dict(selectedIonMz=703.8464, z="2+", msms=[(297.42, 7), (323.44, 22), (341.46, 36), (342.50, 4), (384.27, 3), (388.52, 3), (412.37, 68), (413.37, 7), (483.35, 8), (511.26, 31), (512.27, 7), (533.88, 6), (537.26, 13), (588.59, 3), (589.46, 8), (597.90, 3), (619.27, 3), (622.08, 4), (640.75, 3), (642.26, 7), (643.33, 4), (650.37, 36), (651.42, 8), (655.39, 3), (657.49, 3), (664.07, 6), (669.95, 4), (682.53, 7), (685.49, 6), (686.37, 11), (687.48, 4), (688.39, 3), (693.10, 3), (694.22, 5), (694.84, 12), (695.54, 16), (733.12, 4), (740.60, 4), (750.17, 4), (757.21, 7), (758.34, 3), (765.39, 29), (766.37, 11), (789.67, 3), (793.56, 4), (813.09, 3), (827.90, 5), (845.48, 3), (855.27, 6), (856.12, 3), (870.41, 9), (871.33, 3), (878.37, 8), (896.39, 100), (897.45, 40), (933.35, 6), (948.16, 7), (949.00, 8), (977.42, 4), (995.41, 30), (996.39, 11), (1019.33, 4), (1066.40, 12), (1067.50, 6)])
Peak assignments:
537.26	y4
650.37	y5 +L
765.39	y6 +D
896.39	y7 +M
995.41	y8 +V
1066.40	y9 +A
412.37	b4
511.26	b5 +V
642.26	b6 +M
757.21	b7 +D
870.41	b8 +L
1019.33	b9 +C(mmts)
878.37	y7-H2O
977.42	y8-H2O
384.27	a4
483.35	a5
694.84	parent-H2O++
413.37	b4 M+1
512.27	b5 M+1
651.42	y5 M+1
758.34	b7 M+1
766.37	y6 M+1
871.33	b8 M+1
897.45	y7 M+1
996.39	y8 M+1
1067.50	y9 M+1
Putative peptide: (pyro)-QTQAVMDLC(mmts)LKK - firm, 99%
Modified residues: cyclisation to pyroglutamate on the N-terminus and methylthio (MMTS) blocking on C9
Formula: C59H103N15O18S3
Calculated mass: 1405.6768 Da
Error: +1.1 ppm
Intensity explained: 67%
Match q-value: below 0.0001
Protein match: NADH dehydrogenase [ubiquinone] 1 alpha subcomplex subunit 8 (BEMITA_LOCUS378, A0A9P0EYH4)
Observed mass: 1405.678 Da
Stretches of unproven order: Q1-Q3, L10-K12

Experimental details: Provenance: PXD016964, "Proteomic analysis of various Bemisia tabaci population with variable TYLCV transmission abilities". The sample derives from Bemisia tabaci. Conditions of this sample: material: whole adult insects; medium: cotton seedlings. Digestion enzyme: trypsin. Instrument = LTQ Orbitrap Velos. Expect fragment mass errors of up to 0.5 m/z.